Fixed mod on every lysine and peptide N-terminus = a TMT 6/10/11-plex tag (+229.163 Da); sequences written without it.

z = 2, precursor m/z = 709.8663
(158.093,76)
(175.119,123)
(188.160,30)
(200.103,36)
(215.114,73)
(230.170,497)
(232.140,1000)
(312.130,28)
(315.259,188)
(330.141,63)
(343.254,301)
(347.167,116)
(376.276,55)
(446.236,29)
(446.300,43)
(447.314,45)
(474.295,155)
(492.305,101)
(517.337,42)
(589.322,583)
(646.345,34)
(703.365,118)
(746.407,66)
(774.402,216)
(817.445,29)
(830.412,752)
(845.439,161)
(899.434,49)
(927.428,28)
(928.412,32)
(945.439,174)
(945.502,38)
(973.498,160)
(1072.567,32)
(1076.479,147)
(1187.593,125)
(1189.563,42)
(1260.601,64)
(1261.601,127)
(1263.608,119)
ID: LMDGGAAQVDGR
Match confidence: confident, 99%
Other candidates: n/a
PTMs: only the fixed ones
Monoisotopic mass: 1417.7187 Da
Precursor error: -0.4 ppm
Backbone bonds with an ion: 11 of 11
Protein: Disks large 1 tumor suppressor protein (dlg1, P31007)
Position in protein: 364-375
Residues whose order the peaks leave open: none
Assigned peaks: {"175.119": "y1", "232.140": "y2", "347.167": "y3", "446.236": "y4", "830.412": "y9", "945.439": "y10", "1076.479": "y11", "343.254": "b1", "474.295": "b2", "589.322": "b3", "646.345": "b4", "703.365": "b5", "774.402": "b6", "845.439": "b7", "973.498": "b8", "1072.567": "b9", "1187.593": "b10", "158.093": "y1-17", "215.114": "y2-17", "330.141": "y3-17", "927.428": "y10-18", "928.412": "y10-17", "315.259": "a1", "446.300": "a2", "746.407": "a6", "817.445": "a7", "945.502": "a8", "200.103": "internal-AQ", "230.170": "tag ion"}

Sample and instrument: Species: Drosophila melanogaster. Sample details: run type: fraction series; strain: w1118; material: thorax (skeletal muscle), male; mixed conditions: age 1 week and 8 weeks; fraction: 14. Digested with trypsin. These are HCD spectra acquired on Orbitrap Fusion.